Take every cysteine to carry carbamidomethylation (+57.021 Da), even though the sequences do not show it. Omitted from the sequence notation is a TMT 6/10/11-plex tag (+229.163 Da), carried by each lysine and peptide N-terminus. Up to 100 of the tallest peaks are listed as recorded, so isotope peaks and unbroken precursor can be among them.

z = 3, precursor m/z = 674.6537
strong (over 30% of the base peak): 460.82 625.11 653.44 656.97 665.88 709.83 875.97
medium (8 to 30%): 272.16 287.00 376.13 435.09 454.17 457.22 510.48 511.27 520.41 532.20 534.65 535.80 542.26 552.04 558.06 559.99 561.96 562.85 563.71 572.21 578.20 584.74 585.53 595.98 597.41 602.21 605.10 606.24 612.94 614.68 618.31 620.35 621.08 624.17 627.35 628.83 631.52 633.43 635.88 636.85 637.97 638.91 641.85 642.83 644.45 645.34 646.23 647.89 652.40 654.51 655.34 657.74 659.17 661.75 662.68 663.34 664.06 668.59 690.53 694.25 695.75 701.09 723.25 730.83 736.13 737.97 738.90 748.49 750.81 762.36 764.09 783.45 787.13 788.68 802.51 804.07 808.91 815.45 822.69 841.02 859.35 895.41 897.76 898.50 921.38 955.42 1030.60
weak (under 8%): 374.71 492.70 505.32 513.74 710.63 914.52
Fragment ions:
272.16  y2
457.22  y5
898.50  y8
955.42  y9
552.04  y10^2
637.97  y12^2
454.17  b2
748.49  b4
374.71  b4^2
460.82  b6^2
562.85  b8^2
709.83  b10^2
783.45  b11^2
875.97  b14^2
Candidate: SHFFGDFGFM[Oxidation]FGGAPR - firm
Elemental formula: C93[13C]4H129N22[15N]O23S | Protein: DnaJ homolog subfamily B member 11 (Dnajb11, Q6TUG0) | Protein's organism: Rattus norvegicus | Observed mass: 2020.939 Da | Termini: one end was not made by the enzyme

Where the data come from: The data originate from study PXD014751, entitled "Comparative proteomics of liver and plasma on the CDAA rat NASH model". Taxon: Rattus norvegicus. Sample details: strain: Han Wistar (RjHan:WI); time: 12 weeks on diet; diet: CDAA and CSAA animals mixed in one TMT plex. The protein sample was treated with trypsin for digestion. Run on Orbitrap Fusion Lumos, fragmented with CID. Expect fragment mass errors of up to 0.5 m/z.